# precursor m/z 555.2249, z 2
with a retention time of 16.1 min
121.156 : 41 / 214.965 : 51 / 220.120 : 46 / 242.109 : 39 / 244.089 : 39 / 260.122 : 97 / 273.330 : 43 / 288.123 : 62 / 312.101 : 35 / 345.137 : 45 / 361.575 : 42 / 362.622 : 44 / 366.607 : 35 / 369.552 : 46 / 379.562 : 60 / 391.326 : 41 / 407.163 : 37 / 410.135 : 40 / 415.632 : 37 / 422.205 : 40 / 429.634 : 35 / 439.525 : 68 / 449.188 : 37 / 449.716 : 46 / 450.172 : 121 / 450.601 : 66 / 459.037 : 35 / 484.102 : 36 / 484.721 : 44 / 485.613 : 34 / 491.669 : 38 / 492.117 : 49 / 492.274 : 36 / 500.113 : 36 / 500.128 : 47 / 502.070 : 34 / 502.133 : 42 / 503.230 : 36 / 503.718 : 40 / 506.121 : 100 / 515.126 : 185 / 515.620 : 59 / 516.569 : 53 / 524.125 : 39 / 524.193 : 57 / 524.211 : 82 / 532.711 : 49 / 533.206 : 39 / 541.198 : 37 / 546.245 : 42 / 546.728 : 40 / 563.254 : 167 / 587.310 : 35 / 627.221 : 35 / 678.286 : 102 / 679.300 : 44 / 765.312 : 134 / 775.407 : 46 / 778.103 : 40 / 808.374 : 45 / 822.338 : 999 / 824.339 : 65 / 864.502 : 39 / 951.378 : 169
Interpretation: (+57.02)-TEGSDLC(+57.02)DR
Conf.: 85%
Not ruled out: other - 15%
Chemical formula: C41H68N14O20S | Calculated monoisotopic mass: 1108.4455 Da | Species: Homo sapiens
Explained peaks:
a2	260.12
b2	288.12
b3	345.14
y3	450.17
y4	563.25
y5	678.29
y6	765.31
y7	822.34
y8	951.38

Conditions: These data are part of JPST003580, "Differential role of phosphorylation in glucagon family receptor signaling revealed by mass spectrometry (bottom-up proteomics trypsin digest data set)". The origin of the sample is Homo sapiens. Recorded for this sample: strain: FreeStyle 293-F; material: cells; treatment: vehicle (DMSO); time: 10 min. Proteolysis was carried out with trypsin.